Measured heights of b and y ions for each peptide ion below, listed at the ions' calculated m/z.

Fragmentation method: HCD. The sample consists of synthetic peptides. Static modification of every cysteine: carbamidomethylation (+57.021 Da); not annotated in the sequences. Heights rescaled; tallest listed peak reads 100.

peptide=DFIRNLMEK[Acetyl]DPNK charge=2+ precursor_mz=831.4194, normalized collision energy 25
147.113 (5%) y1
261.156 (4%) y2
263.103 (1%) b2
358.208 (96%) y3
473.235 (10%) y4
532.288 (2%) b4
643.341 (9%) y5
643.830 (1%) y10^2
652.819 (1%) b10^2
759.415 (4%) b6
772.384 (7%) y6
773.906 (41%) y12^2
890.455 (7%) b7
903.424 (5%) y7
1019.498 (14%) b8
1130.551 (2%) y9
1189.603 (16%) b9
1304.630 (100%) b10
1515.726 (5%) b12

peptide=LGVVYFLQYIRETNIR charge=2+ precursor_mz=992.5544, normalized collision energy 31
175.119 (100%) y1
270.181 (62%) b3
369.250 (25%) b4
503.294 (62%) y4
532.313 (12%) b5
632.336 (12%) y5
679.381 (12%) b6
857.967 (12%) y13^2
1481.815 (25%) b12
1809.990 (12%) b15

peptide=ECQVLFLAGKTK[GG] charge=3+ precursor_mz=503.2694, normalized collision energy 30
261.156 (6%) y1
274.164 (1%) y4^2
290.081 (3%) b2
309.682 (8%) y5^2
366.224 (5%) y6^2
418.139 (10%) b3
439.758 (2%) y7^2
490.298 (10%) y3
517.208 (23%) b4
547.320 (69%) y4
618.357 (100%) y5
630.292 (28%) b5
731.441 (25%) y6
777.360 (26%) b6
878.509 (10%) y7
890.444 (3%) b7
991.594 (1%) y8